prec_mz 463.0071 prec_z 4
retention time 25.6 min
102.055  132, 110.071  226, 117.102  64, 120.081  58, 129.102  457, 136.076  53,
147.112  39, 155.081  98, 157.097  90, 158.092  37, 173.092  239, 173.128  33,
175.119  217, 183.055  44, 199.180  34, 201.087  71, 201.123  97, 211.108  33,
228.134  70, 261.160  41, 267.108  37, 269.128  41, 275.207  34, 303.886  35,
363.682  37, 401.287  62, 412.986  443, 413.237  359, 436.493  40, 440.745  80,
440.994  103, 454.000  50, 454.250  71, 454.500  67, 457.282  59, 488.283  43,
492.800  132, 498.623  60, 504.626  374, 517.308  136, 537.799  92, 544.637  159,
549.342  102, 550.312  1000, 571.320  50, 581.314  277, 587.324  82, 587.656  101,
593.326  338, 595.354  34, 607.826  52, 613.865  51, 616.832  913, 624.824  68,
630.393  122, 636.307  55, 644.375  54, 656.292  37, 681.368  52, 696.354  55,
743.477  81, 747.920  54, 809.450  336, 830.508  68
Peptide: AEHERELALRNELIR (prob. 99%)
Chemical formula: C78H133N27O25; Monoisotopic mass: 1847.9966 Da; Matched intensity: 46%; Cleavages seen: 10 of 14; Species: Homo sapiens; Measured neutral mass: 1847.999 Da
Fragment assignments: 102.055 is Imm-E, 110.071 is Imm-H, 158.092 is y_1-NH3, 173.092 is a_2, 175.119 is y_1, 201.087 is b_2, 401.287 is y_3, 412.986 is y_13 4+, 413.237 is y_13 4+ M+1, 457.282 is y_7 2+, 492.800 is y_8 2+, 504.626 is y_12 3+, 549.342 is y_9 2+, 550.312 is y_13 3+, 593.326 is y_14 3+, 613.865 is y_10 2+, 644.375 is y_5, 747.920 is y_12-NH3 2+
Apparently also in the isolation window: VQLLHSQNTSLINQKK, charge 4, m/z 463.52; its peaks: 147.112 is y_1, 228.134 is b_2, 275.207 is y_2, 517.308 is y_4, 630.393 is y_5, 743.477 is y_6, 830.508 is y_7

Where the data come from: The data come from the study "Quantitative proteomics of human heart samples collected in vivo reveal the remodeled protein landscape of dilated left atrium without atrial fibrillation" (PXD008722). Material from Homo sapiens was analysed. Sample conditions: material: right atrium biopsy; clinical group: mitral valve regurgitation; fraction: 5. The sample was digested using trypsin. How were the spectra acquired? On Q Exactive, using HCD.